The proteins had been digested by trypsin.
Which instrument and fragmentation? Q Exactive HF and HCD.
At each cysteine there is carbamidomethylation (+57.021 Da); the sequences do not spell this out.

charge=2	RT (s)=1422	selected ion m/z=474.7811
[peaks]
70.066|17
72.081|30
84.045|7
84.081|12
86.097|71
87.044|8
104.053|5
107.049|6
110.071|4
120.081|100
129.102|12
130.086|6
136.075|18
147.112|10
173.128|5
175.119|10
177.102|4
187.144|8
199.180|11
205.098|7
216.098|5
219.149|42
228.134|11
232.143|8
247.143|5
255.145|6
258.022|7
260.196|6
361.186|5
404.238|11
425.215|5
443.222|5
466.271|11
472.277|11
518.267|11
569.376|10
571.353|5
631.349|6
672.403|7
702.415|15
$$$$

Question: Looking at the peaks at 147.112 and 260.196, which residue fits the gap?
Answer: The interval measures 113.084 and matches leucine or isoleucine (L/I), residue mass 113.084.

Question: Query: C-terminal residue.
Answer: K, lysine.

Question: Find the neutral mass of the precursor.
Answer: 947.548 Da, the result of (m/z minus 1.00728) times 2.

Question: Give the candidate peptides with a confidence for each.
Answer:
* FVNLNTIK | 0.95

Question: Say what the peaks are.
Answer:
| m/z | ion |
|---|---|
| 72.081 | Imm-V |
| 84.081 | Imm-K-NH3 |
| 86.097 | Imm-L/I |
| 120.081 | Imm-F |
| 129.102 | y(1)-H2O |
| 130.086 | y(1)-NH3 |
| 147.112 | y(1) |
| 216.098 | int. NT |
| 219.149 | a(2) |
| 228.134 | int. NL |
| 247.143 | b(2) |
| 260.196 | y(2) |
| 361.186 | b(3) |
| 443.222 | int. NLNT |
| 702.415 | y(6) |

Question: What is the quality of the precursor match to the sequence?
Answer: Using the theoretical m/z of 474.7793, one obtains an error of +3.8 ppm.

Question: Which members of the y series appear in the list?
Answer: y1, y2 and y6.

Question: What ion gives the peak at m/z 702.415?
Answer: At m/z 702.415 the ion is y(6), which denotes the last 6 residues (NLNTIK), charge 1+.